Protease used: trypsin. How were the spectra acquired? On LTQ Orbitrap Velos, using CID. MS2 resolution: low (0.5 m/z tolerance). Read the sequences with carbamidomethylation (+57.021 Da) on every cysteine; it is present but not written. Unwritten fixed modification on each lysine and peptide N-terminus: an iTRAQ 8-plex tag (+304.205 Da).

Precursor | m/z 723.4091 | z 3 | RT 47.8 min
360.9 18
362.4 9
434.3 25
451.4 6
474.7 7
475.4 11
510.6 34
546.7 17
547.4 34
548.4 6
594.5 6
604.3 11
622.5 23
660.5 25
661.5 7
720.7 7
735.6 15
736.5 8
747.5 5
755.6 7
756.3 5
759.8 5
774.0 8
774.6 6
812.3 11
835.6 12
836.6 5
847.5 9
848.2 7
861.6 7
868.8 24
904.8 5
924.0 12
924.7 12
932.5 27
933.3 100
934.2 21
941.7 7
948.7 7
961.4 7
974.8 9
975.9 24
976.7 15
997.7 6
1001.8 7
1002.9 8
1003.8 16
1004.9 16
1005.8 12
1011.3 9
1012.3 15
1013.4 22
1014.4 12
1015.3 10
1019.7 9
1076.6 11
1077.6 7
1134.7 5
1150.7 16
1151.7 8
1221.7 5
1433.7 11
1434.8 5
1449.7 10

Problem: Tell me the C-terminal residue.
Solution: Residue: lysine (K).

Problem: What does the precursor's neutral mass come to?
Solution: 2167.205 Da. Working: subtract the proton mass 1.00728 from the m/z, then multiply by 3.

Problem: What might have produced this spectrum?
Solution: GLFLPEDENLREK
Est. probability: 0.99

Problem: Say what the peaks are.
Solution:
mz,ion
510.6,y10-H2O+++
434.3,y1-NH3
622.5,b3
546.7,y6++
735.6,b4
604.3,y7++ or b3-H2O
1433.7,y9
475.4,b2
1076.6,b7
362.4,b1
847.5,y11++
774.0,y10++
1077.6,b7 isotope
961.4,b6
451.4,y1
1434.8,y9 isotope

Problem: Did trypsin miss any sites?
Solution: missed=1; after R11.

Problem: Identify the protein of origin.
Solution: Aspartate-beta-hydroxylase (Asph, A0ABK0M848, Rattus norvegicus), residues 604 to 616 (not unique: other genes encoding it, 1).

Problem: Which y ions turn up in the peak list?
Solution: y1, y6, y9, y10 and y11.

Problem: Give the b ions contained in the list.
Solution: b1, b2, b3, b4, b6 and b7.